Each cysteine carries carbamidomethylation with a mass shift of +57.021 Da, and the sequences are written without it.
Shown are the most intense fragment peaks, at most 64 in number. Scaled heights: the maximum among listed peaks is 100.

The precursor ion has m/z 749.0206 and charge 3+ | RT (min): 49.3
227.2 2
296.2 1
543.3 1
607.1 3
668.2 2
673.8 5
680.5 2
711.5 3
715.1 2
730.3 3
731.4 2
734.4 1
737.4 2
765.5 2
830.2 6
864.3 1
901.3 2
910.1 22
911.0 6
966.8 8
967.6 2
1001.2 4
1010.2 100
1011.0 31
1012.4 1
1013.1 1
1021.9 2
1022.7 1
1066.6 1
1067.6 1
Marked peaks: 730.3 is y14++ | 765.5 is y15++ | 830.2 is y16++ | 910.1 is y17++ | 607.1 is y17+++ | 966.8 is y18++ | 1010.2 is y19++ | 673.8 is y19+++ | 711.5 is y20+++ | 1021.9 is b19++
Putative peptide: LISLCEAVYSSSASFSHSDGK
How sure: 99%
Calculated mass: 2244.0369 Da
Intensity explained: 70%
Bond coverage: 8 of 20
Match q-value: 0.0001
Residues whose order the peaks leave open: V8-D19, G20-K21

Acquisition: This sample is of Trypanosoma brucei brucei TREU927 origin. Recorded for this sample: strain: TREU927; material: affinity-purified mitoribosomal small subunit assembly intermediate. Protease for the digest: trypsin. Instrument = LTQ Orbitrap Elite. Fragments were measured at unit resolution, so match them within 0.5 m/z.